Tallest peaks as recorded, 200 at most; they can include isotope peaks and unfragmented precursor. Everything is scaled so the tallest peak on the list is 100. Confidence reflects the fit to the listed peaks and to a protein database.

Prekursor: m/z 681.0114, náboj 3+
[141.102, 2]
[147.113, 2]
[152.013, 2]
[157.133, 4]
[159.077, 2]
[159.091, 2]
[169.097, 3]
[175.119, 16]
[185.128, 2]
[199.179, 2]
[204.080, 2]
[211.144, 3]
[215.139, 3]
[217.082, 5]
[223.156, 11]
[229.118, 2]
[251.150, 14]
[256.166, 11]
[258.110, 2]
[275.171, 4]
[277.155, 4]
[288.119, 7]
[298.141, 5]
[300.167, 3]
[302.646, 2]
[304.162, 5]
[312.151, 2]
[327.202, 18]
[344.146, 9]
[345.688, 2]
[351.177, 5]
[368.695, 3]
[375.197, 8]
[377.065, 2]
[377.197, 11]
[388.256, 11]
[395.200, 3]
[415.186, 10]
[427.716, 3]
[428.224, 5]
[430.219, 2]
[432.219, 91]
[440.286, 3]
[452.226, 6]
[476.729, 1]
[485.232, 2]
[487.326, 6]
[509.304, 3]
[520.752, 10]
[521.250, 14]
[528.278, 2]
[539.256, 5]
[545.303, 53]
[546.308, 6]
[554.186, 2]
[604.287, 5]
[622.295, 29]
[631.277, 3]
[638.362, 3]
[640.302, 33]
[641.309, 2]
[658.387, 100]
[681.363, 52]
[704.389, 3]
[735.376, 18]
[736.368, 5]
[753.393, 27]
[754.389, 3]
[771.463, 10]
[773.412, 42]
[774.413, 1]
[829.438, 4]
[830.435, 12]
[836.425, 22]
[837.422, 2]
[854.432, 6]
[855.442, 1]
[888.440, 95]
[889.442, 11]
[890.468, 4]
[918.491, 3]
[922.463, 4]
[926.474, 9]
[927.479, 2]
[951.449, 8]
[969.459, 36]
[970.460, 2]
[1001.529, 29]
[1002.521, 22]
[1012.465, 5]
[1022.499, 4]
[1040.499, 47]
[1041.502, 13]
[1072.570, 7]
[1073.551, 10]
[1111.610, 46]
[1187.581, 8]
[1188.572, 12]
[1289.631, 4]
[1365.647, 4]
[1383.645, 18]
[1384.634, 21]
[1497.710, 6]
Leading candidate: HGSLGSTLTDALDDLIGAER, very high
Mods: none
Elemental formula: C85H141N25O33
Calculated monoisotopic mass: 2040.0124 Da
Mass error: +0.0 ppm
Matched intensity: 68%
Bonds covered: 16 of 19
Source protein: Transcription initiation factor IIA subunit 2 (SMACR_04761, A0A8S9A8S0)
Measured neutral mass: 2040.012 Da
Residues whose order the peaks leave open: H1-L4
Ions assigned:
ion	m/z
int AL-CO	157.133
y1	175.119
int AL	185.128
int TL	215.139
int TD	217.082
int LD	229.118
int GAE	258.110
int TDA	288.119
y2	304.162
int LDD	344.146
y3	375.197
b8 2+	377.197
b4	395.200
y4-NH3	415.186
b9 2+	427.716
y4	432.219
b5	452.226
b10 2+	485.232
b11 2+	520.752
b6-H2O	521.250
y5-NH3	528.278
b6	539.256
y5	545.303
y5 iso1	546.308
b7-H2O	622.295
b7	640.302
b7 iso1	641.309
y6	658.387
b8-H2O	735.376
b8	753.393
y7	773.412
y7 iso1	774.413
b9-H2O	836.425
b9-H2O iso1	837.422
b9	854.432
b9 iso1	855.442
y8	888.440
y8 iso1	889.442
b10-H2O	951.449
b10	969.459
b10 iso1	970.460
y9	1001.529
b11-H2O	1022.499
b11	1040.499
b11 iso1	1041.502
y10	1072.570
y11	1187.581
b14-H2O	1365.647
b14	1383.645

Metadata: The sample analysed here came from Sordaria macrospora. Sample conditions: strain: R19027 (wild type); genotype: wild type; genome: PRJNA391581; material: mycelium; time: 7 days; medium: BMM liquid medium; method: trypsin digestion, pH 8. enzyme=trypsin.